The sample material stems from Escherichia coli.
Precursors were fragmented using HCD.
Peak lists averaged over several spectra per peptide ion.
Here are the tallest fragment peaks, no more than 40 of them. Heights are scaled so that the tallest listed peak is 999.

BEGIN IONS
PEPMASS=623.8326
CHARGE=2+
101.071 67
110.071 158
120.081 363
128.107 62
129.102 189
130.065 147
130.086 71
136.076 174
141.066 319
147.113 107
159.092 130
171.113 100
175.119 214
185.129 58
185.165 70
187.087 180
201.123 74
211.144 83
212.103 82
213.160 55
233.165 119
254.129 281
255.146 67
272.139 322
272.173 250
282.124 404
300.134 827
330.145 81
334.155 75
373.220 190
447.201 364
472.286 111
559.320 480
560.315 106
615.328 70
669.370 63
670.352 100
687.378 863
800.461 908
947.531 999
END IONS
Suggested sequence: (ac)-AWFIQSVTPR (very strong)
Calculated mass: 1245.6506 Da | Share of listed intensity explained: 73% | Residues the ladder does not order: A1-W2
Peak identities: y8+ 947.531, y7+ 800.461, y6+ 687.378, b2+ 300.134, y5+ 559.320, b2-H2O+ 282.124, b3+ 447.201, Imm-F 120.081, a2+ 272.139, y2+ 272.173, y1+ 175.119, y3+ 373.220, Imm-W 159.092, y4+ 472.286, y5+ 13C 560.315, int. WF 334.155, int. VT 201.123, Imm-Q 101.071, y2-NH3+ 255.146, y6-H2O+ 669.370